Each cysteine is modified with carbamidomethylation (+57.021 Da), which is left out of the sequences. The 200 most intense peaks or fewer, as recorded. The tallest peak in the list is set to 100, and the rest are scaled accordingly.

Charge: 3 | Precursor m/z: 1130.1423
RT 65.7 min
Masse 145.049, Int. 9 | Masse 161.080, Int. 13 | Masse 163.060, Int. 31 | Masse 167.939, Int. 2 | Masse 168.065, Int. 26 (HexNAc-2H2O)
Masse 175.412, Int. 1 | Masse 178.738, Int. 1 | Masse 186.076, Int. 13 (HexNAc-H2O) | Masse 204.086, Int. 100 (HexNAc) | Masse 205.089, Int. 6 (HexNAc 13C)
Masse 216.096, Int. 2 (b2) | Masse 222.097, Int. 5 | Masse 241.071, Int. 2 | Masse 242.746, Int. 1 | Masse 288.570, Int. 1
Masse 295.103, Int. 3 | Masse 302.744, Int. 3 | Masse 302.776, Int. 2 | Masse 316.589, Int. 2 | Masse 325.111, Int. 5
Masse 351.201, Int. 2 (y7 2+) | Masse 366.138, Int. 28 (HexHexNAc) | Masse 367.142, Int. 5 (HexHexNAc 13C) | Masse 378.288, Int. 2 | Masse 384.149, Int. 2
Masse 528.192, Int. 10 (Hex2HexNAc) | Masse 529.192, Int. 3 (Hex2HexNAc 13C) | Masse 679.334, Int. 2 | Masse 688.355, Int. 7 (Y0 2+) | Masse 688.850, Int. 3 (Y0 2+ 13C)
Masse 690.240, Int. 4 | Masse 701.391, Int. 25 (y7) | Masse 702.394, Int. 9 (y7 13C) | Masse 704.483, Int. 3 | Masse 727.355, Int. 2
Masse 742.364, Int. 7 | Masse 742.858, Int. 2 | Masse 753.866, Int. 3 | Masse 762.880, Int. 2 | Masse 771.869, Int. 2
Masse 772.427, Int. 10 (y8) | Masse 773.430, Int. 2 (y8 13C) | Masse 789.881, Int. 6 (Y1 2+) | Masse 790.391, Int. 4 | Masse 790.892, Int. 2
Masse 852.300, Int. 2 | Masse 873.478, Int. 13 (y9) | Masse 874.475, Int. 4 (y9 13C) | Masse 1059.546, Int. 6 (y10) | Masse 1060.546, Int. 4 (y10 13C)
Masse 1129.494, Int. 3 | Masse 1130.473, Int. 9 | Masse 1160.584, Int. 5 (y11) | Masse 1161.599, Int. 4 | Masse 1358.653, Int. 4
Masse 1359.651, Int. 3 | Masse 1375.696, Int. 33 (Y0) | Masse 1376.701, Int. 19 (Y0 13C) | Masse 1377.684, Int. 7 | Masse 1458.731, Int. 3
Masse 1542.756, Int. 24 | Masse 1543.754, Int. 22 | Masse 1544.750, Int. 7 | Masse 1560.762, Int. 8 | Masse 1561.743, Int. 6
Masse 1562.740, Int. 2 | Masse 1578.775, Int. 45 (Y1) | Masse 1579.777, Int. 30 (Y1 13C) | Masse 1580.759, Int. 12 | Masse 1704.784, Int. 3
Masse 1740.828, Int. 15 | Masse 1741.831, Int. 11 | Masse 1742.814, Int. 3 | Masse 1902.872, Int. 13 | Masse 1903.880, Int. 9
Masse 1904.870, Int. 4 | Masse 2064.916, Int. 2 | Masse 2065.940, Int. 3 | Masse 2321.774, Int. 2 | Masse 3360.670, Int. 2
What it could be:
#1 NTTWTAPAGTTVR plus an N-glycan near 2013 Da; its composition is open (90%)
Observed mass: 3387.405 Da

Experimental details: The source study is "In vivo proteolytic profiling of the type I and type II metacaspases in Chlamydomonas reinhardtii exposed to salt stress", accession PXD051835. Species sampled: Chlamydomonas reinhardtii. Sample details: material: cells; extract: N-terminal peptides enriched by strong cation exchange; mix: wild type (light label) and metacaspase mutant (heavy label). The protease used was trypsin. Spectra from Q Exactive HF, fragmentation method HCD.